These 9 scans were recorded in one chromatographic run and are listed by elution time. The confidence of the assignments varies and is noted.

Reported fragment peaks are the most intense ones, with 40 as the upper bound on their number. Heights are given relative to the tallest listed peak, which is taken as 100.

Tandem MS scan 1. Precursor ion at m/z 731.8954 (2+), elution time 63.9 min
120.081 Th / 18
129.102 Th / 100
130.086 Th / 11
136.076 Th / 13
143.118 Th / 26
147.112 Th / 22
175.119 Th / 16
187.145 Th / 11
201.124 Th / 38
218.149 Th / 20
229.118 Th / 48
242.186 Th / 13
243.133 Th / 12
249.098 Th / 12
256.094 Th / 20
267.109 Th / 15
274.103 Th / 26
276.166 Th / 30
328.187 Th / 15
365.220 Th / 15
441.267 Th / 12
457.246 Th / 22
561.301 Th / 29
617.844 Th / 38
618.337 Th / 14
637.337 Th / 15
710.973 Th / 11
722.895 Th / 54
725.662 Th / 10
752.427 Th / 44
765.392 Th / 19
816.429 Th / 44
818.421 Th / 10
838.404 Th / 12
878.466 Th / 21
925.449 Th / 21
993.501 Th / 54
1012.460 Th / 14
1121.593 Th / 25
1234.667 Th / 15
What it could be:
* EVLKDIQNGTFAK	0.99
Modified residues: none | Taxon: Bacillus atrophaeus
Fragment matches: 129.10: y1-H2O, 722.90: precursor-H2O²⁺, 993.50: y9, 229.12: b2, 617.84: y11²⁺, 201.12: a2, 561.30: y10²⁺, 1121.59: y10, 147.11: y1, 878.47: y8, 218.15: y2, 765.39: y7, 120.08: imm F, 1234.67: y11, 365.22: y3, 637.34: y6, 242.19: LK internal, 130.09: y1-NH3

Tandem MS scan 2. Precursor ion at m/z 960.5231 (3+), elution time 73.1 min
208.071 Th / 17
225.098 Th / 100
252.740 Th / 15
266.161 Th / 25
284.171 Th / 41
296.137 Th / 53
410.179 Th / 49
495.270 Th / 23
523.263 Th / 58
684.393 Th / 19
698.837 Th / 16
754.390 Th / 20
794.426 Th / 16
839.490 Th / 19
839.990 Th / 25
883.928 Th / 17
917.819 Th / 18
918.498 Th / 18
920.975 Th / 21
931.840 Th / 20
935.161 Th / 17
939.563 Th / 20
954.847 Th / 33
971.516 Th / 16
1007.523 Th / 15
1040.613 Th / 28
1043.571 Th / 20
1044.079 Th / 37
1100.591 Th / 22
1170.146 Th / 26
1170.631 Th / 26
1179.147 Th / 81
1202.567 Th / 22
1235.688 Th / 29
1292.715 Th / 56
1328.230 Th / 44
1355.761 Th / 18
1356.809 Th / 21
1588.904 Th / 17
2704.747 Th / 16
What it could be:
* SHANIGTIGHVDHGKTTLTAAISTVLHK	0.90
Modified residues: none | Taxon: Bacillus atrophaeus
Fragment matches: 225.10: b2, 1179.15: y23²⁺, 523.26: b5, 1292.72: y25²⁺, 296.14: b3, 410.18: b4, 1328.23: y26²⁺, 284.17: y2, 1044.08: y20²⁺ 13C, 954.85: precursor-NH3³⁺, 1235.69: y24²⁺, 1040.61: y10, 1170.63: y23-NH3²⁺, 1170.15: y23-H2O²⁺, 839.99: y16²⁺ 13C, 266.16: y2-H2O, 495.27: a5, 939.56: y9, 1043.57: y20²⁺, 684.39: y6, 839.49: y16²⁺, 698.84: b14²⁺, 794.43: b8

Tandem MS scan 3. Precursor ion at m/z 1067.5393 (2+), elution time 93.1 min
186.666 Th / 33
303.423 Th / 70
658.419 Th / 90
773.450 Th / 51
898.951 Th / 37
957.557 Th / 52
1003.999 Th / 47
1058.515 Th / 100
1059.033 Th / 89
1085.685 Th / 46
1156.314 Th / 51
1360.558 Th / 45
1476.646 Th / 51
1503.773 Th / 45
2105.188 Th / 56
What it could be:
* ALTETDGDMDKAIDLLREK	0.90
Modified residues: none | Taxon: Bacillus atrophaeus
Fragment matches: 1058.52: precursor-H2O²⁺, 658.42: y5, 1059.03: precursor-NH3²⁺, 957.56: y8, 1476.65: b14, 773.45: y6, 1503.77: y13

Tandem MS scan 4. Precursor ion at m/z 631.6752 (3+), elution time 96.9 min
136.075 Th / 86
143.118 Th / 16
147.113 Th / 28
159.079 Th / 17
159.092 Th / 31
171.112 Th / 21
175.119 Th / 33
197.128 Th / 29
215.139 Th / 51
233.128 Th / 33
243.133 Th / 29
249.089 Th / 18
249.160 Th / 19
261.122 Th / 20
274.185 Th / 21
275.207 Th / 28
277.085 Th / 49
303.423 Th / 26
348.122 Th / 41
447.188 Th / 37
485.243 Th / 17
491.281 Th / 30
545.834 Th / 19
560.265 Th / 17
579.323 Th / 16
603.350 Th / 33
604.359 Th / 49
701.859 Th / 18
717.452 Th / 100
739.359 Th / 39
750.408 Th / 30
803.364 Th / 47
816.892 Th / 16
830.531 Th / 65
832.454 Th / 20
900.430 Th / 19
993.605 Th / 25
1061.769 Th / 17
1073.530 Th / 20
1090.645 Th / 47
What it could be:
* M[+15.9949]EAVLENPYILITDKK	0.99
Modified residues: oxidation on M1 | Taxon: Bacillus atrophaeus
Fragment matches: 717.45: y6, 136.08: imm Y, 830.53: y7, 215.14: IT internal, 604.36: y5, 277.09: b2, 803.36: b7, 1090.65: y9, 348.12: b3, 739.36: b7-CH4SO, 447.19: b4, 233.13: PY-CO internal, 491.28: y4, 197.13: IT-H2O internal, 243.13: LE internal, 147.11: y1, 275.21: y2, 993.61: y8, 171.11: AV internal, 261.12: PY internal, 900.43: b8, 545.83: y9²⁺, 249.09: a2, 560.27: b5, 143.12: AV-CO internal

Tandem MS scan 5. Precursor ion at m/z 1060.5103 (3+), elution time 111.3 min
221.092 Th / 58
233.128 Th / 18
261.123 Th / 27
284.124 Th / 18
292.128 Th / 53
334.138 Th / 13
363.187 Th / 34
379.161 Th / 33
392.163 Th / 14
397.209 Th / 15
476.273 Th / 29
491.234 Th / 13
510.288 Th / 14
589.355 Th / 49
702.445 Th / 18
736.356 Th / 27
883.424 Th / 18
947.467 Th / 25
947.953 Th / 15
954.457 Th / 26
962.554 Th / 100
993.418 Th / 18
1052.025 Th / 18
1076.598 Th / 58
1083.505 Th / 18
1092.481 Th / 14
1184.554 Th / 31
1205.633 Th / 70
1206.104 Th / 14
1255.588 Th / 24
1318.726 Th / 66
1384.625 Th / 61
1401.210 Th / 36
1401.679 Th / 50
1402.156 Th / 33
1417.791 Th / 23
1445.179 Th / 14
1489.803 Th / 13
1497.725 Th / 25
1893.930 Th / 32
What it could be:
* GYASPYM[+15.9949]VTDSDKMEAVLENPYILITDK	0.50
* GYASPYMVTDSDKM[+15.9949]EAVLENPYILITDK	0.40
The fragments leave the site open.
Taxon: Bacillus atrophaeus
Fragment matches (first sequence): 962.55: y8, 1205.63: y10, 1318.73: y11, 1076.60: y9, 221.09: b2, 292.13: b3, 589.36: y5, 363.19: y3, 379.16: b4, 476.27: y4, 261.12: PY internal, 1417.79: y12, 233.13: PY-CO internal, 702.45: y6
Further peaks fit a co-eluting peptide: QVPADLIEATEAFGSTTSQR/2 at m/z 1061.03, with 736.36: y7, 883.42: y8, 954.46: y9, 1083.51: y10, 1184.55: y11, 1255.59: y12, 1384.63: y13, 1497.73: y14

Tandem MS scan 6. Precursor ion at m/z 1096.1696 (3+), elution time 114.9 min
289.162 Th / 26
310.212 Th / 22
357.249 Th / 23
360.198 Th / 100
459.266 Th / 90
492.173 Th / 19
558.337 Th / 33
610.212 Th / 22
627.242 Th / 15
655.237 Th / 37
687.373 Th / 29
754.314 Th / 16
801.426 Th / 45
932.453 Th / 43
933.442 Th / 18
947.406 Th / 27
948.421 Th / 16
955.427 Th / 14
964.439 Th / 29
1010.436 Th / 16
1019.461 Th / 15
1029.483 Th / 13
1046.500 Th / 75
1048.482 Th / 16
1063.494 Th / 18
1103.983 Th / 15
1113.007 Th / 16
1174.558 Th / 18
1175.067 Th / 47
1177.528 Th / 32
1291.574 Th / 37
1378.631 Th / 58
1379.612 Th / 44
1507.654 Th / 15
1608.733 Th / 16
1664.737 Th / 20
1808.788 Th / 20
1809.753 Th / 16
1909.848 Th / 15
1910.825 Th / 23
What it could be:
* YDDNFPLVVWQTGSGTQSNMNMNEVVANR	0.99
Modified residues: none | Taxon: Bacillus atrophaeus
Fragment matches: 360.20: y3, 459.27: y4, 1046.50: y9, 1378.63: y12, 801.43: y7, 932.45: y8, 655.24: b5, 1291.57: y11, 558.34: y5, 1177.53: y10, 687.37: y6, 964.44: b8, 947.41: b8-NH3, 289.16: y2, 310.21: PLV internal, 1808.79: y17, 1664.74: y15, 492.17: DDNF internal, 1063.49: b9, 1010.44: y19-H2O²⁺, 1019.46: y19²⁺, 1103.98: y20-NH3²⁺, 1909.85: y18, 627.24: a5, 955.43: y18²⁺, 1029.48: y9-NH3

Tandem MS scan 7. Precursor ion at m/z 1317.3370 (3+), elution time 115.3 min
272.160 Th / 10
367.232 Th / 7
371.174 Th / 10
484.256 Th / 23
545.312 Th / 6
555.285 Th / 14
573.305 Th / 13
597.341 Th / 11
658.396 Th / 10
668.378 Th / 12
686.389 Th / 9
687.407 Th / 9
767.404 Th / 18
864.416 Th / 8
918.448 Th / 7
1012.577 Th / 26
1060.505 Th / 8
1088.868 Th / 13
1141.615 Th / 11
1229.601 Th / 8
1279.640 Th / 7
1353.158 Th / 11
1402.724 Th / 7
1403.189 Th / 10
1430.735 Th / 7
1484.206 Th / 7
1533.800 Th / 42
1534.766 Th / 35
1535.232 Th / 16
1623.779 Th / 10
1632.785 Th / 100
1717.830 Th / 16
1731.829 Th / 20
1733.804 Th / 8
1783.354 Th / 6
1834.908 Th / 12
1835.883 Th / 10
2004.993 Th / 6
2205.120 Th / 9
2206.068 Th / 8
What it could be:
* LASLMGLPVTYVFTHDSIAVGEDGPTHEPVEQLASLR	0.90
Modified residues: none | Taxon: Bacillus atrophaeus
Fragment matches: 1632.79: y30²⁺, 1533.80: y14, 1534.77: y28²⁺, 1012.58: y9, 767.40: y14²⁺, 573.31: b6, 668.38: b7-H2O, 1834.91: y17, 1141.62: y10, 1353.16: y25²⁺, 272.16: b3, 658.40: a7, 1623.78: y30-H2O²⁺, 2205.12: y21, 686.39: b7, 687.41: y6, 1402.72: y26²⁺, 367.23: b4-H2O, 1279.64: y24²⁺, 1484.21: y27²⁺, 1783.35: y33²⁺, 2004.99: y19, 545.31: a6

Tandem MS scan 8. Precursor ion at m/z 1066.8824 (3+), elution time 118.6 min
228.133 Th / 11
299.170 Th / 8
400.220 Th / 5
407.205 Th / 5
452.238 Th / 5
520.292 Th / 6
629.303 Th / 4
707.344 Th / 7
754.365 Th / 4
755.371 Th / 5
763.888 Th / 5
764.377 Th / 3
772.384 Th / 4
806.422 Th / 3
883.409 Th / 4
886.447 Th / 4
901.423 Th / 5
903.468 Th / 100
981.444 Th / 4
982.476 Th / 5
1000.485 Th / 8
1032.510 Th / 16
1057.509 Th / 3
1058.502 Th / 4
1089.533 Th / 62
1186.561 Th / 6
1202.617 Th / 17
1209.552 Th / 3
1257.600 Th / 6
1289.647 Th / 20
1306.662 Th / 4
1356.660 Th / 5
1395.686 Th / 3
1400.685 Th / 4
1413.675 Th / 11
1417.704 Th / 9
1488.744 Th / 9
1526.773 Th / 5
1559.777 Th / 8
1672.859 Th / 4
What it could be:
* NLATGTDVEVGEAVGIIAAQSIGEPGTQLTMR	0.99
Modified residues: none | Taxon: Bacillus atrophaeus
Fragment matches: 903.47: y8, 1089.53: y10, 1289.65: y12, 1202.62: y11, 1032.51: y9, 228.13: b2, 1413.68: b15, 1417.70: y13, 1488.74: y14, 299.17: b3, 1000.49: b10, 1559.78: y15, 520.29: y4, 1257.60: b13, 1186.56: b12, 901.42: b9, 1526.77: b16, 407.21: y3, 452.24: y8²⁺, 982.48: b10-H2O, 1356.66: b14, 400.22: b4, 772.38: b8, 1400.69: y13-NH3, 754.37: b8-H2O, 883.41: b9-H2O, 886.45: y8-NH3, 1672.86: y16, 1057.51: b11, 806.42: y7, 1395.69: b15-H2O

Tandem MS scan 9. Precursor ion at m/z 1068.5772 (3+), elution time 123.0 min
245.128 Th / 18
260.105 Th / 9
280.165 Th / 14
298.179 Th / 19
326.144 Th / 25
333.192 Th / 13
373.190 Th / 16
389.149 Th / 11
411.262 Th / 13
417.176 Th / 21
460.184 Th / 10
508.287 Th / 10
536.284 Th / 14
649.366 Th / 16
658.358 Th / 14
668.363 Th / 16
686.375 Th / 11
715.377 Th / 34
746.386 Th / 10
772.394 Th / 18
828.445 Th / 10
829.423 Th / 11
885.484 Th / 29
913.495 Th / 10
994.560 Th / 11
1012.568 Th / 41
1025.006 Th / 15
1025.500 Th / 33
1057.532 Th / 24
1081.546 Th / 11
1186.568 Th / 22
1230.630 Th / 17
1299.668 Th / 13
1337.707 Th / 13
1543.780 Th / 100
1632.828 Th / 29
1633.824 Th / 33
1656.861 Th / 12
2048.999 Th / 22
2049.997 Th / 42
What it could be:
* ITVTDGVLNVPNNPIIPFIEGDGIGPDIWK	0.90
Modified residues: none | Taxon: Bacillus atrophaeus
Fragment matches: 1543.78: y14, 1012.57: b10, 715.38: y6, 885.48: y8, 326.14: PNN internal, 1057.53: y10, 1186.57: y11, 772.39: y14²⁺, 245.13: PF internal, 649.37: PNNPII internal, 668.36: b7-H2O, 658.36: y5, 536.28: PNNPI internal, 1337.71: b13, 1299.67: y12, 333.19: y2, 1656.86: y15, 994.56: b10-H2O, 686.38: b7, 913.50: b9

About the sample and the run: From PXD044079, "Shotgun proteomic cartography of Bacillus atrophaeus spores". Organism of origin: Bacillus atrophaeus ATCC 9372. Recorded for this sample: strain: ATCC 9372; material: spores; extract: SDS-PAGE single band, trypsin digest. Peptides were produced with trypsin as the protease. Mass spectrometer: Q Exactive HF.